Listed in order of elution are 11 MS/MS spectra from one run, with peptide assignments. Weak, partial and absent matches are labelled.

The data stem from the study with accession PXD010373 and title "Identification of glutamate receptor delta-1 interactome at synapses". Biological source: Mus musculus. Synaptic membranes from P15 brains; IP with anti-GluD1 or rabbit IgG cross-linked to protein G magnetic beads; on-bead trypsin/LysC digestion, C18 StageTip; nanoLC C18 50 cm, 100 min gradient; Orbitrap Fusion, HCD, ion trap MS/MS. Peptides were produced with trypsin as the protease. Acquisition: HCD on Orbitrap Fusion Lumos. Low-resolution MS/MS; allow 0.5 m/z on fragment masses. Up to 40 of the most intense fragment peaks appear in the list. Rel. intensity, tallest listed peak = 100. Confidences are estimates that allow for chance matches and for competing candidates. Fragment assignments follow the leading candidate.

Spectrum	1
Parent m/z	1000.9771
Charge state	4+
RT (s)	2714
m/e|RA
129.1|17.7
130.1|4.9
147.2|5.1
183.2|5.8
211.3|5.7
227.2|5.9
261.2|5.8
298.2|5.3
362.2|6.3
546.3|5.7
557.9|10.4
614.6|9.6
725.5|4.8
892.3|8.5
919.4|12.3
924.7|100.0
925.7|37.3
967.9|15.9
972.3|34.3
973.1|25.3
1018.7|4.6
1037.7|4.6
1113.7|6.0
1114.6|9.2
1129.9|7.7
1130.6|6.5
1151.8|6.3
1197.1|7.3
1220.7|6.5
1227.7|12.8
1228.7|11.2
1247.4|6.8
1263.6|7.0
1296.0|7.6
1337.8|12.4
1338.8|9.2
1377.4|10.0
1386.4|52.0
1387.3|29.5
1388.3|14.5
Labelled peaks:
| m/z | ion |
|---|---|
| 129.1 | y1-H2O |
| 147.2 | y1 |
| 183.2 | a2 |
| 211.3 | b2 |
| 261.2 | y2 |
| 362.2 | y3 |
| 546.3 | y5 |
| 614.6 | b11^2 |
| 725.5 | b7 |
| 892.3 | y24^3 |
| 924.7 | y25^3 |
| 1129.9 | y30^3 |
| 1227.7 | b11 |
| 1228.7 | b11 13C |
| 1263.6 | y34^3 |
| 1296.0 | y35^3 |
| 1337.8 | y24^2 |
| 1377.4 | y25-H2O^2 |
| 1386.4 | y25^2 |
Best candidate: IPEASLNFQKVPPGSMNSHNLDQNMNDSRDDALTNK selected as M+3
Chance of being right: 80%
Could also be: n/a

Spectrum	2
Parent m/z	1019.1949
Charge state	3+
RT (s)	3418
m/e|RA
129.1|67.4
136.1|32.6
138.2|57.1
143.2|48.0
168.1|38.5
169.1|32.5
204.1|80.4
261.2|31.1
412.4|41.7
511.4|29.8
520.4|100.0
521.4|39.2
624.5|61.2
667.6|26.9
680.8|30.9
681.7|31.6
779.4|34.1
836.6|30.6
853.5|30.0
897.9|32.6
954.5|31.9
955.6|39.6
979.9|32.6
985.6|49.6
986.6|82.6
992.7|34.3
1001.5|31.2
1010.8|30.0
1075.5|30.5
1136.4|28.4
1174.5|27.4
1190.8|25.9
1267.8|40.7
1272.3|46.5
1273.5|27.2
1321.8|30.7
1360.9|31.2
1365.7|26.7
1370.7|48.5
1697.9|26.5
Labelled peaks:
| m/z | ion |
|---|---|
| 129.1 | y1-H2O |
| 136.1 | imm. Y |
| 412.4 | b4 |
| 511.4 | b5 |
| 520.4 | y4 |
| 521.4 | y4 13C |
| 624.5 | b12^2 |
| 779.4 | y7 or b15^2 |
| 853.5 | b8 |
| 1136.4 | y10 |
| 1190.8 | b11 |
| 1267.8 | b24^2 |
| 1272.3 | y23^2 |
| 1321.8 | y24^2 |
| 1360.9 | b13 |
Best candidate: KALVVTIQEAHGLPVMDDQTQGSDPYIK selected as M+2
Chance of being right: 90%
Could also be: n/a

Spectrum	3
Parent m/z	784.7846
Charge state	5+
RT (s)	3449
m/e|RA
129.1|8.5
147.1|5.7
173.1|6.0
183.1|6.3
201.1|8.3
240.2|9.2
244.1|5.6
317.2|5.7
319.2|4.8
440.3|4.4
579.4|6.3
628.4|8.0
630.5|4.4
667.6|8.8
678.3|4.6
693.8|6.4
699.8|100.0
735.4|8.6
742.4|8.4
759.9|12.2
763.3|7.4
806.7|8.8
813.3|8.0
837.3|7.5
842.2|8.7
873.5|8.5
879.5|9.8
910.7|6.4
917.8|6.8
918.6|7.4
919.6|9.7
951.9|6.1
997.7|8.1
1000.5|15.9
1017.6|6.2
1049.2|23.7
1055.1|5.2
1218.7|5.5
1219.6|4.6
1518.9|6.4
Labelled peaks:
| m/z | ion |
|---|---|
| 173.1 | a2 |
| 183.1 | b2-H2O |
| 201.1 | b2 |
| 630.5 | y5 |
| 742.4 | b14^2 |
| 842.2 | y15^2 |
| 873.5 | y24-H2O^3 or y24-NH3^3 |
| 879.5 | y24^3 |
| 910.7 | y16^2 |
| 917.8 | y25^3 |
| 997.7 | y18^2 |
| 1218.7 | y22^2 |
Best candidate: VTVDQAEEPTVDQAEEAISSHAPDLKENGIDTEKPR selected as M+1
Chance of being right: 85%
Could also be: n/a

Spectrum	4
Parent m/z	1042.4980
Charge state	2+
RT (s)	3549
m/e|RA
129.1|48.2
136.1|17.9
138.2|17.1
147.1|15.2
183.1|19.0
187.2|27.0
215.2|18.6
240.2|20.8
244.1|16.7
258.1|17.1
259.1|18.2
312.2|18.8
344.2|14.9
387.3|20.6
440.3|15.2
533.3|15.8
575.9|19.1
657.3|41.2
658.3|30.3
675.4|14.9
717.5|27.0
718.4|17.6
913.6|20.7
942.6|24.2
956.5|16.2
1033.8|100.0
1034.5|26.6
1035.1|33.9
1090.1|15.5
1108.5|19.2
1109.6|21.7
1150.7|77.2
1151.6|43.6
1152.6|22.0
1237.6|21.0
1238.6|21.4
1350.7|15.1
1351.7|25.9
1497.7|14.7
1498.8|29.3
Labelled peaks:
| m/z | ion |
|---|---|
| 129.1 | y1-H2O |
| 147.1 | y1 |
| 183.1 | b2-NH3 |
| 258.1 | y2-H2O |
| 259.1 | y2-NH3 |
| 312.2 | b3-NH3 |
| 387.3 | y3-NH3 |
| 440.3 | b4-H2O |
| 533.3 | y4 |
| 717.5 | y6 |
| 942.6 | y15^2 |
| 1108.5 | y9 |
| 1237.6 | y10 |
| 1350.7 | y11 |
| 1497.7 | y12 |
Best candidate: QAEEKFIEFEDALEQEK selected as M+1
Chance of being right: 99%
Could also be: n/a

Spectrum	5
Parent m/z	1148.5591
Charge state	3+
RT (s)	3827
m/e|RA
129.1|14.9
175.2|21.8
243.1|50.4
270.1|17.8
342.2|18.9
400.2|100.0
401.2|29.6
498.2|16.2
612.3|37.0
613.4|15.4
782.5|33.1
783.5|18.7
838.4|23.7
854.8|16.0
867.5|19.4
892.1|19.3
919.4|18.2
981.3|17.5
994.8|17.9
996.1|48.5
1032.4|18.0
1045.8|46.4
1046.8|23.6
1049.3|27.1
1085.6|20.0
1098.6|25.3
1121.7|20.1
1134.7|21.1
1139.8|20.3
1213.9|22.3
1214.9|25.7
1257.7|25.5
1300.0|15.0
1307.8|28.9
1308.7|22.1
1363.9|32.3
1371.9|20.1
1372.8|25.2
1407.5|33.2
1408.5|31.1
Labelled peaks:
| m/z | ion |
|---|---|
| 175.2 | y1 |
| 243.1 | b2 |
| 342.2 | b3 |
| 400.2 | y3 |
| 401.2 | y3 13C |
| 498.2 | b5-H2O or y4-NH3 |
| 612.3 | y5 |
| 613.4 | y5 13C |
| 782.5 | y7 |
| 783.5 | y7 13C |
| 838.4 | y25^3 |
| 1049.3 | y20^2 |
| 1134.7 | y22^2 |
| 1213.9 | y24^2 |
| 1214.9 | b25-H2O^2 |
| 1307.8 | y26^2 |
| 1371.9 | y27^2 |
| 1407.5 | y28^2 |
Best candidate: LEVSSLAQTSSAVASSTDGSIHTESVDGIPDPQR selected as M+2
Chance of being right: 85%
Could also be: n/a

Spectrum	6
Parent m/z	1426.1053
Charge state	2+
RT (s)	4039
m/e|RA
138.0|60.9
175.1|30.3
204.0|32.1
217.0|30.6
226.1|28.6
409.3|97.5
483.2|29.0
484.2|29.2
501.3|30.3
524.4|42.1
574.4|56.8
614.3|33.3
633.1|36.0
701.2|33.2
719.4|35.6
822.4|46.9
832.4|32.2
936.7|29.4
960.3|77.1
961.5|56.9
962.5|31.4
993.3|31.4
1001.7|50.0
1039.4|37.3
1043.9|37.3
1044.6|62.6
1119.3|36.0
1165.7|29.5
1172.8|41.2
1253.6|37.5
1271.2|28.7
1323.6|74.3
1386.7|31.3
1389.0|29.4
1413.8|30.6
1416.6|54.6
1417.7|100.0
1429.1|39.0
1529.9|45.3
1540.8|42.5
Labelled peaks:
| m/z | ion |
|---|---|
| 175.1 | y1 |
| 217.0 | b2 |
| 409.3 | y3 |
| 501.3 | b5-H2O |
| 524.4 | y4 |
| 719.4 | b7-H2O |
| 832.4 | b8-H2O |
| 936.7 | y16^2 |
| 960.3 | y8 |
| 961.5 | y8 13C |
| 1165.7 | b11-H2O |
| 1253.6 | y22^2 |
| 1323.6 | y11 |
| 1416.6 | prec-H2O^2 |
Best candidate: SEQSSMSIEFGQESPEHSFAMDFSR selected as M+1
Chance of being right: 90%
Could also be: n/a

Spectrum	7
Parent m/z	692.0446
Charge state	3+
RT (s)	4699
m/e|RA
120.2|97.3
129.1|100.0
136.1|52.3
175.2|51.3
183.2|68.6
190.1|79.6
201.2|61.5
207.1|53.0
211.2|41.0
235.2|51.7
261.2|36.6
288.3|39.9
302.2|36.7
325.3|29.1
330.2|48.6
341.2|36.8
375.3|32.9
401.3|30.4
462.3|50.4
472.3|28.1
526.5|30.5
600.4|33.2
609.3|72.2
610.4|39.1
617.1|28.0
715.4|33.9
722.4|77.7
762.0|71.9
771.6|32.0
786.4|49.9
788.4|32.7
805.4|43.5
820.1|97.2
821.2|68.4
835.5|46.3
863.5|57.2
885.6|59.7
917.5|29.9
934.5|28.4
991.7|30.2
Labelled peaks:
| m/z | ion |
|---|---|
| 120.2 | imm. F |
| 129.1 | y1-H2O |
| 207.1 | a2 |
| 235.2 | b2 |
| 261.2 | y3 |
| 330.2 | b3-H2O |
| 375.3 | y4 |
| 462.3 | y5 |
| 472.3 | y13^3 |
| 609.3 | y6 |
| 722.4 | y7 |
| 771.6 | y15^2 |
| 820.1 | y16^2 |
| 835.5 | y8 |
| 863.5 | y17^2 |
Best candidate: FSLSPAGHSLQILLFSNGGK selected as M+1
Chance of being right: 99%
Could also be: n/a

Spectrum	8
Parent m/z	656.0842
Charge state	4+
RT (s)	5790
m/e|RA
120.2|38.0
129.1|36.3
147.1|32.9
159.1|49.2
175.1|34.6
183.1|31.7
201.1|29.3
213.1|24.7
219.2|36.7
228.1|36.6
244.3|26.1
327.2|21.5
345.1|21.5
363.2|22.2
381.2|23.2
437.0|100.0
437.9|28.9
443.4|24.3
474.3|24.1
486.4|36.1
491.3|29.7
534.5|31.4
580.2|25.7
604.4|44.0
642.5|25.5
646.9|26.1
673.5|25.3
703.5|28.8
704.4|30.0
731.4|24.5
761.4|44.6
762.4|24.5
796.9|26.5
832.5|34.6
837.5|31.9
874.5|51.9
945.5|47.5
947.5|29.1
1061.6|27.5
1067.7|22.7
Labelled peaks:
| m/z | ion |
|---|---|
| 120.2 | imm. F |
| 129.1 | y1-H2O |
| 147.1 | y1 |
| 213.1 | b2-H2O |
| 363.2 | y3 |
| 381.2 | b6^2 |
| 474.3 | y4-NH3 or y8^2 |
| 486.4 | b4 |
| 491.3 | y4 |
| 604.4 | y5 |
| 761.4 | b6 |
| 762.4 | b6 13C |
| 832.5 | y7 |
| 837.5 | b15^2 |
| 874.5 | b7 |
| 945.5 | b8 |
| 947.5 | y8 |
| 1061.6 | y9 |
Best candidate: DDRVFQLAVSDLSLNDDILQSEK selected as M+1
Chance of being right: 99%
Could also be: n/a

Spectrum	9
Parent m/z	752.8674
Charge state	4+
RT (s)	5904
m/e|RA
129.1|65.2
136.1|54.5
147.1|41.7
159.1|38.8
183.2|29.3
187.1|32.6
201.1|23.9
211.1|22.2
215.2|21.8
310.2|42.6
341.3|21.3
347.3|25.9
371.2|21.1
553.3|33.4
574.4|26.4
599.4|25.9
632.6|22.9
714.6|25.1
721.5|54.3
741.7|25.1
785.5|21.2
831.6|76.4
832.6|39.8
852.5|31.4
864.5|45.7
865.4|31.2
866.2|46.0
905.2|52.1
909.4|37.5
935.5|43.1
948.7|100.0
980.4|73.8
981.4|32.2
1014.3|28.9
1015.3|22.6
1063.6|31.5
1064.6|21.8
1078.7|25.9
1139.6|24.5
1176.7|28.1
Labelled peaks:
| m/z | ion |
|---|---|
| 129.1 | y1-H2O |
| 136.1 | imm. Y |
| 147.1 | y1 |
| 159.1 | imm. W |
| 310.2 | y2 |
| 553.3 | y4 |
| 574.4 | b5 |
| 721.5 | b6 |
| 831.6 | y15^2 |
| 852.5 | b7 |
| 864.5 | y7 |
| 865.4 | y7 13C |
| 905.2 | y16^2 |
| 909.4 | b8 |
| 935.5 | y8 |
| 948.7 | y17^2 |
| 980.4 | b9 |
| 981.4 | b9 13C |
| 1014.3 | y18^2 |
| 1063.6 | y9 |
| 1064.6 | y9 13C |
| 1176.7 | y10 |
Best candidate: TSRNDFMGAMSFGVSELLKAPVDGWYK selected as M+2
Chance of being right: 99%
Could also be: n/a

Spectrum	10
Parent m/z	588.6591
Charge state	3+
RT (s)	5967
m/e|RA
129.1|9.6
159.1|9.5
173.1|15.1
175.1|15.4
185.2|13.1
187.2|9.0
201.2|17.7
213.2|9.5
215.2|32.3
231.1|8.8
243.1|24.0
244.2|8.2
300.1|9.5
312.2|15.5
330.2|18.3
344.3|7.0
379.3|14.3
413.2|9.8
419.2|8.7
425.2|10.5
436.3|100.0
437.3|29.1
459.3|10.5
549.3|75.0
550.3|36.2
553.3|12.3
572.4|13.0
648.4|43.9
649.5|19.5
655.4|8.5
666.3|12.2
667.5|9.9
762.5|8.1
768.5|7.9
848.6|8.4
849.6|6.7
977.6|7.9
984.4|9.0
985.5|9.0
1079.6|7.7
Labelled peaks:
| m/z | ion |
|---|---|
| 175.1 | y1 |
| 215.2 | a2 |
| 243.1 | b2 |
| 312.2 | b3-H2O |
| 330.2 | b3 |
| 379.3 | y3 |
| 419.2 | y4-NH3 |
| 425.2 | b4-H2O or y8^2 |
| 436.3 | y4 |
| 437.3 | y4 13C |
| 549.3 | y5 |
| 550.3 | y5 13C |
| 572.4 | b5 |
| 648.4 | y6 |
| 649.5 | y6 13C |
| 655.4 | b12-H2O^2 |
| 768.5 | b7-H2O |
| 848.6 | y8 |
| 977.6 | y9 |
Best candidate: LESIEITESLVLGFGR selected as M+1
Chance of being right: 99%
Could also be: n/a

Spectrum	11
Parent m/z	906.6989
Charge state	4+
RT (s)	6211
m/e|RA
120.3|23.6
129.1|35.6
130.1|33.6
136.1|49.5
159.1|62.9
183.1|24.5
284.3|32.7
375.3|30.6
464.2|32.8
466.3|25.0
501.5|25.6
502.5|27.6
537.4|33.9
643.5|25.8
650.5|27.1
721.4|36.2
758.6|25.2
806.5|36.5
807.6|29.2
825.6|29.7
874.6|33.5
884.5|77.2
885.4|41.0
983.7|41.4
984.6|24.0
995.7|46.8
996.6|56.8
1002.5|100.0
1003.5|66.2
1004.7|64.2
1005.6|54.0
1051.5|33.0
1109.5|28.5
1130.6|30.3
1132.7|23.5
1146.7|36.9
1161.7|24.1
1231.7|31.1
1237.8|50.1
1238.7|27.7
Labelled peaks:
| m/z | ion |
|---|---|
| 120.3 | imm. F |
| 129.1 | y1-H2O |
| 136.1 | imm. Y |
| 159.1 | imm. W |
| 537.4 | y4 |
| 650.5 | y5 |
| 721.4 | y6 |
| 874.6 | b15^2 |
| 884.5 | y7 |
| 885.4 | y7 13C |
| 983.7 | y8 |
| 984.6 | y8 13C |
| 1109.5 | b9 |
| 1130.6 | y9 |
| 1146.7 | b20^2 |
| 1231.7 | y10 |
| 1237.8 | b22-H2O^2 or b10 |
Best candidate: HQEEQEDVNKPAWGVSSSPWVTFVYALYQVK selected as M+2
Chance of being right: 90%
Could also be: n/a